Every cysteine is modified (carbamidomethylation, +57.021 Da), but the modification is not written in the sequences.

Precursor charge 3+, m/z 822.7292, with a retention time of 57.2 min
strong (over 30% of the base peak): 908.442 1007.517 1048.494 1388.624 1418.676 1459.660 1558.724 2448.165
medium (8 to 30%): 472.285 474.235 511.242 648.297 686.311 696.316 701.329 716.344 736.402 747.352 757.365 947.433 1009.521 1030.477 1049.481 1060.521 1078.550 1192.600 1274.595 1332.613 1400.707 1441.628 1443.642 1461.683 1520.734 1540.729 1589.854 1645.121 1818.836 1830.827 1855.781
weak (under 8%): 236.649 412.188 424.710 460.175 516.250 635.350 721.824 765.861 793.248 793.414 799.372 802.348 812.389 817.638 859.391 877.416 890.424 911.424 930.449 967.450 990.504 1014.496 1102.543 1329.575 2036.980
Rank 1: KDGEAFVEATPENAVN[Deamidated]GTYPLSR
Reliability: 0.99
Precursor error: -2.1 ppm; Intensity explained: 69%; Residues the ladder does not order: K1-E4, A5-F6, V7-A9, P11-E12, P20-R23
Peak assignments:
236.649,y4++
412.188,b4-H2O
472.285,y4
474.235,b9++
635.350,y5
648.297,b6
686.311,b13-NH3++
701.329,y13-NH3++
721.824,b14-NH3++
736.402,y6
793.414,y7
859.391,b8-NH3
890.424,y8-H2O
908.442,y8
947.433,b9
990.504,y9-NH3
1007.517,y9
1030.477,b10-H2O
1048.494,b10
1060.521,y10-H2O
1078.550,y10
1192.600,y11
1274.595,b12
1388.624,b13
1400.707,y13-H2O
1418.676,y13
1459.660,b14
1540.729,b15-H2O
1558.724,b15
2036.980,y19

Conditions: Digestion of the proteins employed trypsin. Acquired on timsTOF Pro.